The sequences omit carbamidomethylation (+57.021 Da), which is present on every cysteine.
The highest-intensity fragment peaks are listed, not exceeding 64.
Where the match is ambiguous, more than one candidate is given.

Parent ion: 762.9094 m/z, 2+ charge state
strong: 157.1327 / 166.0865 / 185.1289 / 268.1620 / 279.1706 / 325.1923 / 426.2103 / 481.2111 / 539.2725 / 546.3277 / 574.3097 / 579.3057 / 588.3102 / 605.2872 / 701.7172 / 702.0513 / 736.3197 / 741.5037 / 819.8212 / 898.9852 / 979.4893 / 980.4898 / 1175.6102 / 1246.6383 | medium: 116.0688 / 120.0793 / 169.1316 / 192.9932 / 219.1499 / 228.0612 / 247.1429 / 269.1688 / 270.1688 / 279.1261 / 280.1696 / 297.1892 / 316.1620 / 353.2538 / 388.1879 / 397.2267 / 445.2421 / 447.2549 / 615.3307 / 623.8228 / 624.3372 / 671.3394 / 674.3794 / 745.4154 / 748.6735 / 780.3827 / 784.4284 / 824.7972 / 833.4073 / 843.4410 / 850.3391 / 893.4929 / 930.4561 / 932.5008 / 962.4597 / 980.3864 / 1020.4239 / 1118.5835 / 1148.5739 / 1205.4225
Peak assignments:
166.0865 → y1
279.1706 → y2
546.3277 → y5
674.3794 → y6
745.4154 → y7
247.1429 → b2
447.2549 → b4
780.3827 → b7
979.4893 → b9
1175.6102 → b11
1246.6383 → b12
932.5008 → y9-NH3
316.1620 → b3-H2O
833.4073 → b8-H2O
962.4597 → b9-NH3
219.1499 → a2
268.1620 → internal-PVA
120.0793 → imm(F)
980.4898 → b9 isotope
Candidate peptides:
1) FVSLEGFAQPVAIF [99%]
Mods: none | Monoisotopic mass: 1523.8024 Da | Matched intensity: 33% | Source protein: Liver carboxylesterase 1 (CES1, P23141) | Position in protein: 37-50 | Protein's organism: Homo sapiens | Observed mass: 1523.804 Da | Specificity: one end was not made by the enzyme | Residues whose order the peaks leave open: F1-V2, S3-L4, E5-F7, P10-V11

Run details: The biological material was derived from Homo sapiens. The sample: strain: HepaRG; material: differentiated HepaRG cells; genotype: vector control. Protease used: trypsin. Analysis was carried out on 6550 iFunnel Q-TOF LC/MS.